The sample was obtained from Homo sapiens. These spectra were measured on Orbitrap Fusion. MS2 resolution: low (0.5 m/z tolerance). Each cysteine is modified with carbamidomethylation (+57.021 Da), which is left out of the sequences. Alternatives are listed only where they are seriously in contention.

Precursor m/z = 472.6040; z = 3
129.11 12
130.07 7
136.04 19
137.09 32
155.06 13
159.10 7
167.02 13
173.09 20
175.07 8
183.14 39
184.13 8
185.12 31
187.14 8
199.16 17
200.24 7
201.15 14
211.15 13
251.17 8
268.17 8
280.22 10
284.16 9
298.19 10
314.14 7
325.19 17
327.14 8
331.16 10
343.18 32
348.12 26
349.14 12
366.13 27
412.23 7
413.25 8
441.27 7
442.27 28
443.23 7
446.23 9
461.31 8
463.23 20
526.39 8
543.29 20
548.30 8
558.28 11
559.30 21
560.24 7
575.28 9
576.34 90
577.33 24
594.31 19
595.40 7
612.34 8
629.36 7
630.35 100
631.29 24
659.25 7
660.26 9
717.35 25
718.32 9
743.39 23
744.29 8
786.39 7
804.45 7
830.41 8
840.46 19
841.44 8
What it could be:
  K(+8.01)NDPLPISTVGTR(+10.01) (almost certain)
Mods: a heavy SILAC label on K1 and a heavy SILAC label on R13 | Molecular formula: C48[13C]12H104N12[15N]6O20 | Cleavages seen: 10 of 12 | Protein match: Integrator complex subunit 13 (INTS13, Q9NVM9) | Neutral mass: 1414.790 Da | Stretches of unproven order: K1-N2, G11-T12
Labelled peaks: 185.12: y1; 343.18: y3; 442.27: y4; 543.29: y5; 630.35: y6; 743.39: y7; 840.46: y8; 251.17: b2; 366.13: b3; 463.23: b4; 576.34: b5; 786.39: b7; 268.17: y2-H2O; 325.19: y3-H2O; 612.34: y6-H2O; 348.12: b3-H2O; 446.23: b4-NH3; 558.28: b5-H2O; 559.30: b5-NH3; 548.30: a5; 443.23: y4 isotope; 560.24: b5-NH3 isotope; 577.33: b5 isotope; 631.29: y6 isotope; 744.29: y7 isotope; 841.44: y8 isotope